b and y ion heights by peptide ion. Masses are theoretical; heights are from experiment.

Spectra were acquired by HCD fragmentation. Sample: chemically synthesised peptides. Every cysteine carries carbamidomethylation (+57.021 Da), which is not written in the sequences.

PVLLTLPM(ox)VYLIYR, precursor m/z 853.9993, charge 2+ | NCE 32
175.119,47 [y1];
197.128,811 [b2];
310.213,999 [b3];
338.182,59 [y2];
423.297,235 [b4];
451.266,35 [y3];
524.344,176 [b5];
535.789,141 [y8^2+];
564.350,35 [y4];
592.331,24 [y9^2+];
637.428,47 [b6];
727.414,59 [y5];
826.482,35 [y6];
973.518,24 [y7];
1070.570,799 [y8];
1183.654,165 [y9];
1284.702,317 [y10];
1397.786,141 [y11];
1510.870,106 [y12]

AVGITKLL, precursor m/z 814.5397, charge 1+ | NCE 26
171.113,20 [b2];
228.134,60 [b3];
341.218,120 [b4];
373.281,180 [y3];
442.266,210 [b5];
474.329,220 [y4];
570.361,260 [b6];
587.413,20 [y5];
644.434,130 [y6];
683.445,999 [b7]

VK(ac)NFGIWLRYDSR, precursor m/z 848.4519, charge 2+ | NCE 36
175.119,90 [y1];
262.151,999 [y2];
270.181,160 [b2];
377.178,20 [y3];
384.224,80 [b3];
531.293,20 [b4];
540.241,30 [y4];
588.314,20 [b5];
798.918,40 [y12^2+];
809.426,10 [y6];
1165.611,30 [y9];
1426.723,10 [y11];
1434.753,390 [b11]

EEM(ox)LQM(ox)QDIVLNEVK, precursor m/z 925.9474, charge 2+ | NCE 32
147.113,282 [y1];
246.181,369 [y2];
259.092,130 [b2];
375.224,195 [y3];
406.128,652 [b3];
489.267,673 [y4];
519.212,152 [b4];
602.351,999 [y5];
647.271,87 [b5];
666.845,43 [y11^2+];
701.419,565 [y6];
794.306,43 [b6];
814.503,282 [y7];
929.530,391 [y8];
1037.391,65 [b8];
1057.589,369 [y9];
1150.475,43 [b9];
1204.624,521 [y10];
1249.544,43 [b10];
1332.683,195 [y11];
1445.767,130 [y12]

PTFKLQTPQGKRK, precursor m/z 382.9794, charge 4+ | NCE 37
147.113,70 [y1];
199.108,160 [b2];
244.669,30 [y4^2+];
303.214,120 [y2];
357.224,569 [y6^2+];
395.247,100 [y10^3+];
407.748,180 [y7^2+];
431.309,40 [y3];
471.778,60 [y8^2+];
488.330,509 [y4];
528.320,250 [y9^2+];
592.367,230 [y10^2+];
616.389,340 [y5];
713.442,999 [y6];
814.489,290 [y7];
942.548,110 [y8];
1055.632,80 [y9]

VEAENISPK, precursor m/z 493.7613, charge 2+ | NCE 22
229.118,829 [b2];
244.166,80 [y2];
300.155,70 [b3];
331.198,140 [y3];
379.706,30 [y7^2+];
429.198,20 [b4];
444.227,30 [y8^2+];
444.282,20 [y4];
558.325,70 [y5];
656.325,30 [b6];
687.367,110 [y6];
743.357,20 [b7];
758.404,999 [y7];
887.447,180 [y8]

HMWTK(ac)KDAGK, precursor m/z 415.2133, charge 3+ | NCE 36
147.113,659 [y1];
204.134,400 [y2];
269.107,999 [b2];
275.171,490 [y3];
390.198,450 [y4];
455.186,300 [b3];
485.234,50 [b7^2+];
518.293,320 [y5];
556.234,40 [b4];
688.399,60 [y6];
726.339,50 [b5];
789.446,140 [y7]

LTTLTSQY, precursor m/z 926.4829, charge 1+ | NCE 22
215.139,50 [b2];
310.140,230 [y2];
316.187,170 [b3];
397.172,200 [y3];
429.271,250 [b4];
498.219,609 [y4];
530.318,699 [b5];
611.304,280 [y5];
617.350,360 [b6];
712.351,390 [y6];
745.409,999 [b7];
813.399,40 [y7]

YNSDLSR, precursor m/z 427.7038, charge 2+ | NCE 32
175.119,340 [y1];
262.151,180 [y2];
278.114,150 [b2];
375.235,539 [y3];
490.262,150 [y4];
577.294,999 [y5];
691.337,789 [y6]

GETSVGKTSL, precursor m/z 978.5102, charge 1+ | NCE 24
375.151,50 [b4];
448.277,200 [y4];
474.219,240 [b5];
505.298,659 [y5];
531.241,110 [b6];
604.366,170 [y6];
659.336,470 [b7];
691.398,150 [y7];
760.384,999 [b8];
792.446,340 [y8];
847.416,549 [b9]

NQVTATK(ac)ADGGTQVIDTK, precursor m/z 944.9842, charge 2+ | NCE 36
147.113,40 [y1];
243.109,999 [b2];
248.160,300 [y2];
342.177,400 [b3];
363.187,190 [y3];
443.225,110 [b4];
476.271,220 [y4];
514.262,30 [b5];
575.340,120 [y5];
804.446,40 [y7];
918.489,240 [y9];
1033.516,160 [y10];
1104.553,260 [y11];
1274.659,40 [y12];
1547.791,50 [y15]

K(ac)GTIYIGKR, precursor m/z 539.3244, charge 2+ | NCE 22
175.119,230 [y1];
228.134,450 [b2];
329.182,539 [b3];
360.235,559 [y3];
425.761,140 [y7^2+];
442.266,90 [b4];
473.319,420 [y4];
605.329,100 [b5];
636.383,999 [y5];
718.413,110 [b6];
749.467,430 [y6];
850.515,529 [y7];
907.536,430 [y8]